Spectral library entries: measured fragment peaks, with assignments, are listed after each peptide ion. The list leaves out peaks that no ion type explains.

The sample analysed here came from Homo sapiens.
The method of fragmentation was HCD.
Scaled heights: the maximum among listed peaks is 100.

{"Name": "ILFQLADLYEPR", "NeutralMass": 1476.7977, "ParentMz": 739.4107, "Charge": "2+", "ms2": {"101.07": [19, "immonium Q"], "102.06": [8, "immonium E"], "120.08": [100, "immonium F"], "136.08": [27, "immonium Y"], "157.13": [4, "internal-LA-28"], "175.12": [26, "y1"], "185.13": [5, "internal-LA"], "199.18": [41, "a2"], "214.15": [4, "internal-QL-28"], "227.10": [4, "internal-EP"], "227.18": [36, "b2"], "233.17": [4, "internal-LF-28"], "242.15": [8, "internal-QL"], "255.15": [17, "y2-17"], "261.16": [4, "internal-LF"], "272.17": [56, "y2"], "276.13": [27, "internal-FQ"], "389.22": [10, "internal-LFQ"], "401.21": [4, "y3"], "564.28": [5, "y4"], "677.36": [28, "y5"], "792.39": [16, "y6"], "863.43": [42, "y7"], "976.51": [34, "y8"], "1087.54": [10, "y9-17"], "1104.57": [16, "y9"], "1251.64": [24, "y10"]}}
Probability correct: 90%